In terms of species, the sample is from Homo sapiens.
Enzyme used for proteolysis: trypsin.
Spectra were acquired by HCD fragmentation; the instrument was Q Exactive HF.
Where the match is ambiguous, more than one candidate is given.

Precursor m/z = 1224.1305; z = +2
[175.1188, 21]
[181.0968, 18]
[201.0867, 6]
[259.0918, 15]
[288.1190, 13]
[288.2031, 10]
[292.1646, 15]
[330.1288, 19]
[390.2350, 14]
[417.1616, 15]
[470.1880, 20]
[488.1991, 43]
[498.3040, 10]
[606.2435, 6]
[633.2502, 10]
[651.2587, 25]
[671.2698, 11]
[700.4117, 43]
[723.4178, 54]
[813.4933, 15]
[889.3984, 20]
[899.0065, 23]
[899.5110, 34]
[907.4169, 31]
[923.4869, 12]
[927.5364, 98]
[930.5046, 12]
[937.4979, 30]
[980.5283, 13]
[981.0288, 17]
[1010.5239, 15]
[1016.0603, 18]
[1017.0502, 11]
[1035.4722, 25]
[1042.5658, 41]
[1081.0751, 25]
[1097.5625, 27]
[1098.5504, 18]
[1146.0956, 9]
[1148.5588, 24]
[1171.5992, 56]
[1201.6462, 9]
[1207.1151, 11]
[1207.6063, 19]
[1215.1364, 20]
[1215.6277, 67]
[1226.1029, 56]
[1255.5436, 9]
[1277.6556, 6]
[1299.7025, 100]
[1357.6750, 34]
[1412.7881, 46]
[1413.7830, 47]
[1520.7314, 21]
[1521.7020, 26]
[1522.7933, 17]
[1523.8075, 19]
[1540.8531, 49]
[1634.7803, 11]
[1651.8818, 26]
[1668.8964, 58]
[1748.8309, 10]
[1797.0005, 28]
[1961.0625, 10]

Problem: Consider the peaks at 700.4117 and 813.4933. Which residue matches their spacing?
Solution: Gap: 113.0816 | Match: leucine or isoleucine (L/I) | Residue mass: 113.0841

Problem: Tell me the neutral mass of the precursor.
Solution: Mass (neutral) 2446.246 Da, computed as (m/z − 1.00728) × 2.

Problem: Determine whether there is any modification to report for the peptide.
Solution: None.

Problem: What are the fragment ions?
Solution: 175.12 [y1 +R] | 288.20 [y2 +L] | 700.41 [y6] | 813.49 [y7 +I] | 927.54 [y8 +N] | 1042.57 [y9 +D] | 1171.60 [y10 +E] | 1299.70 [y11 +K] | 1412.79 [y12 +I] | 1540.85 [y13 +Q] | 1668.90 [y14 +Q] | 1797.00 [y15 +K] | 899.01 [y15²⁺] | 980.53 [y16²⁺ +Y] | 1016.06 [y17²⁺ +A] | 288.12 [b3 +SAE] | 417.16 [b4 +E] | 488.20 [b5 +A] | 651.26 [b6 +Y] | 907.42 [b8 +KQ] | 1035.47 [b9 +Q] | 1148.56 [b10 +I] | 1520.73 [b13 +KED] | 1634.78 [b14 +N] | 1523.81 [y13-NH3] | 1651.88 [y14-NH3] | 470.19 [b5-H2O] | 633.25 [b6-H2O] | 889.40 [b8-H2O] | 1215.14 [precursor-H2O²⁺] | 1215.63 [precursor-NH3²⁺] | 201.09 [AE internal] | 259.09 [EE internal] | 292.16 [YK internal] | 330.13 [AEE internal] | 498.30 [KQQI internal] | 899.51 [y15²⁺ iso1] | 981.03 [y16²⁺ iso1] | 1413.78 [y12 iso1]

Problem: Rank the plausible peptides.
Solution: SAEEAYKQQIKEDNIGNQLLR, high

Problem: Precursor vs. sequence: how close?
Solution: The mass error is +0.5 ppm, as the calculated m/z is 1224.1299.

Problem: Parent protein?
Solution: NF-kappa-B-repressing factor (NKRF, O15226), residues 540 to 560.